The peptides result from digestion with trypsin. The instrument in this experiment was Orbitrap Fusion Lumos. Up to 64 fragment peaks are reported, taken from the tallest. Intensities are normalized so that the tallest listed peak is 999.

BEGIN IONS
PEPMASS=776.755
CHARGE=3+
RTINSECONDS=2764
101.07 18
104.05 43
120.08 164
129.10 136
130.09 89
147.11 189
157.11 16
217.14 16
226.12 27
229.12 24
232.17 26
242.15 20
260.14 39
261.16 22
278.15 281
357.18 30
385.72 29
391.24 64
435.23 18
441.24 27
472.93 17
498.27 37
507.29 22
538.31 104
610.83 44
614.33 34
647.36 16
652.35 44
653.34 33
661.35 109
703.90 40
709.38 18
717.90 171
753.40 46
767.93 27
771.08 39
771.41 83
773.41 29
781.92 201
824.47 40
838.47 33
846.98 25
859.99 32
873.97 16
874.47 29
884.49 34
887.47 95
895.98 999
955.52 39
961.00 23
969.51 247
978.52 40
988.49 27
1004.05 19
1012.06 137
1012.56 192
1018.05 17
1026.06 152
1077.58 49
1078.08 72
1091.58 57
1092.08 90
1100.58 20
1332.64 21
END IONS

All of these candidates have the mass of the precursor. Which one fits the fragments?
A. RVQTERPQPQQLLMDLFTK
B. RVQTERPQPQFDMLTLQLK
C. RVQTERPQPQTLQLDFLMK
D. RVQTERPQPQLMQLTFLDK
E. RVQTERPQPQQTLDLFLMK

C. The b and y ion matches total 6 for A, 6 for B, 17 for C, 6 for D and 13 for E.

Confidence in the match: 99%
Fragment ions: 101.07 [Q immonium], 104.05 [M immonium], 120.08 [b2-17^2], 129.10 [y1-18], 130.09 [y1-17], 147.11 [y1], 226.12 [internal PQ], 229.12 [internal LD], 242.15 [internal LQ], 260.14 [y2-18], 261.16 [internal FL], 278.15 [y2], 357.18 [internal QLD], 385.72 [b6^2], 391.24 [y3], 498.27 [b8^2], 538.31 [y4], 610.83 [b10^2], 614.33 [b5], 652.35 [b11-18^2], 653.34 [y5], 661.35 [b11^2], 709.38 [b12-17^2], 717.90 [b12^2], 753.40 [b6-17], 771.08 [precursor-17^3], 771.41 [y13-17^2], 773.41 [b13-17^2], 781.92 [b13^2], 838.47 [b14^2], 887.47 [b15-17^2], 895.98 [b15^2], 961.00 [b16-17^2], 969.51 [b16^2], 978.52 [b8-17], 1026.06 [b17^2], 1077.58 [y18-18^2], 1078.08 [y18-18^2+i], 1091.58 [b18^2], 1092.08 [b18^2+i]